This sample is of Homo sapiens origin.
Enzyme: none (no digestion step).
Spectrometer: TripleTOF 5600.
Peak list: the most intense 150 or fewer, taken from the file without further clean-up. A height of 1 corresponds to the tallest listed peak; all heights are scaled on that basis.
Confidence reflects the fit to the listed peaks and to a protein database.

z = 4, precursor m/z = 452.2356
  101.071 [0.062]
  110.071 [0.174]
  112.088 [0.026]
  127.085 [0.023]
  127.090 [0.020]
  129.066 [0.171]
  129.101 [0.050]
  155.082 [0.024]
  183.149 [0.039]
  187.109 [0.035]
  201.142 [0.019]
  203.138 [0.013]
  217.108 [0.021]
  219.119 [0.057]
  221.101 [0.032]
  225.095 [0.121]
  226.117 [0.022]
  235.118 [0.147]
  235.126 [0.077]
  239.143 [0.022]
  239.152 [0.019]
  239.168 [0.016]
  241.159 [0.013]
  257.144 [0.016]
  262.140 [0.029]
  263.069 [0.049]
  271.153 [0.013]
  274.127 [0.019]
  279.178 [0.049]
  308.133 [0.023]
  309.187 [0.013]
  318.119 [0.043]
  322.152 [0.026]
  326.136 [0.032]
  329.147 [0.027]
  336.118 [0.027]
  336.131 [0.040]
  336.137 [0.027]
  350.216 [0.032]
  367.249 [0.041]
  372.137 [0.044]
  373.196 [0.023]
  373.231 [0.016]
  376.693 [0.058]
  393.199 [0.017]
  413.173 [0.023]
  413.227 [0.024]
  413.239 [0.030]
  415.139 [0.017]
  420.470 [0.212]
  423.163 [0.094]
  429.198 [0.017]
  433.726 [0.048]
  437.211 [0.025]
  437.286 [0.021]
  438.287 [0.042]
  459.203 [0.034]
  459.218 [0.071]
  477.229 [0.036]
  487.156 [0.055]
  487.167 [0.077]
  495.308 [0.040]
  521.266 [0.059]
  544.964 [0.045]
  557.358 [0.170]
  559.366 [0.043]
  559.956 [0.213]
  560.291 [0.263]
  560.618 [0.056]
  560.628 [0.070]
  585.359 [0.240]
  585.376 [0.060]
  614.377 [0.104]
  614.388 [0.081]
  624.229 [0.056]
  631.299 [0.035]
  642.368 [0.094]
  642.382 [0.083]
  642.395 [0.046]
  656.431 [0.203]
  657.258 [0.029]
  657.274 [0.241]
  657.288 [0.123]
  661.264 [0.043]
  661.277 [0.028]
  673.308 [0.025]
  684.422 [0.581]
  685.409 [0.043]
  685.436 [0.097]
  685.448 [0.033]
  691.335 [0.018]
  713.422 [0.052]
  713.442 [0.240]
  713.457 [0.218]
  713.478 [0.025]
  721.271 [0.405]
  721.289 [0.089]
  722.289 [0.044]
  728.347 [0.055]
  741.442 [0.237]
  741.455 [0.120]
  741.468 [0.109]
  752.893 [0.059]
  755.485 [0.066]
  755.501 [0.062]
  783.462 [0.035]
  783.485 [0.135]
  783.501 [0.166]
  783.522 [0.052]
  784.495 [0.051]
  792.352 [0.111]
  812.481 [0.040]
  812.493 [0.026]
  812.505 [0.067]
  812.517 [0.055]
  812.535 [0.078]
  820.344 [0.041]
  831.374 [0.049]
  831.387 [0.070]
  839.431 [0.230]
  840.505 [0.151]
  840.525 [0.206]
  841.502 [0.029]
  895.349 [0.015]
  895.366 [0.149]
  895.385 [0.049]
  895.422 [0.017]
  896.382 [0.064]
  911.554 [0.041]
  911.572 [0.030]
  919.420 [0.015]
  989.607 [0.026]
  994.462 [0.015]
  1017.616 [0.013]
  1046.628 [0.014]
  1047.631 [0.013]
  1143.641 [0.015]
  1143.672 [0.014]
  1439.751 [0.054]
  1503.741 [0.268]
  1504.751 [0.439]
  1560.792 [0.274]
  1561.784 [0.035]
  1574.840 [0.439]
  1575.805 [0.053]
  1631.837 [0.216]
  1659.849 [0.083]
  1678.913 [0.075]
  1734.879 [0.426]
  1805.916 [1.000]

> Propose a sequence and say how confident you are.
1. AGPIRAFVVPHSHM[Oxidation]DVG (confidence 0.99)

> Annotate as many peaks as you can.
m/z 1805.92: p
m/z 1734.88: y16
m/z 560.29: y15^3 13C
m/z 839.43: y15^2
m/z 1631.84: b15
m/z 559.96: y15^3
m/z 110.07: imm. H
m/z 129.07: b2
m/z 895.37: y8
m/z 1659.85: y15-H2O
m/z 560.63: y15^3 13C2
m/z 896.38: y8 13C
m/z 101.07: a2
m/z 560.62: y15^3 13C2
m/z 713.42: b7
m/z 784.50: a8
m/z 831.37: y8-CH4SO
m/z 661.26: y6
m/z 685.41: a7
m/z 911.55: b9
m/z 812.48: b8
m/z 495.31: b5
m/z 112.09: imm. R-NH3
m/z 226.12: b3
m/z 239.15: b5-H2O^2
m/z 994.46: y9